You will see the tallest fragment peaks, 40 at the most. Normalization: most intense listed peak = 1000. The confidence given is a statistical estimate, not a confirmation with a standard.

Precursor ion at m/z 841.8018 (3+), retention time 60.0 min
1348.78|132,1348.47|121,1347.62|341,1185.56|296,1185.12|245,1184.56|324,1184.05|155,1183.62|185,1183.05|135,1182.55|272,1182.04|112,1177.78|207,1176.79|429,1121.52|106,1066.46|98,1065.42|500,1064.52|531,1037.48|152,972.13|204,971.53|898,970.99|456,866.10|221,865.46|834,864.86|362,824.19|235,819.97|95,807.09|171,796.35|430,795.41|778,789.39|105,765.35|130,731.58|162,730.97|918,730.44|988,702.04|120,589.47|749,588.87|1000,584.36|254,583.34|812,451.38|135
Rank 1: [TMTpro]-YDPDGPDGPEPPVK[TMTpro]K[TMTpro]
How sure: strong
Chemical formula: C96[13C]21H182N20[15N]6O34
Monoisotopic mass: 2522.3838 Da
Backbone bonds with an ion: 6 of 14
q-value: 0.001
Protein's organism: Streptomyces formicae
Annotated peaks: {"451.38": "y1", "583.34": "b2", "584.36": "b2 iso1", "588.87": "y5++", "702.04": "y7++", "730.44": "y8++", "795.41": "b4", "796.35": "b4 iso1", "865.46": "y11++", "971.53": "y13++", "1037.48": "b14++", "1064.52": "b7", "1121.52": "b8", "1176.79": "y5", "1177.78": "y5 iso1", "1347.62": "b10", "1348.47": "b10 iso1"}

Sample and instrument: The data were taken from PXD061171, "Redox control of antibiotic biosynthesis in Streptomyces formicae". Sample species: Streptomyces formicae. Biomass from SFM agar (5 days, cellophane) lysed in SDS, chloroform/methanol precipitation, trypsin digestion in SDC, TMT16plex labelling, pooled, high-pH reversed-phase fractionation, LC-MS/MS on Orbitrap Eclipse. Experimental condition: material: whole-cell biomass; medium: SFM agar; time: 5 days growth. Digestion was done with trypsin. Instrument = Orbitrap Eclipse; fragmentation = CID. The fragment scans are low resolution (about ±0.5 m/z).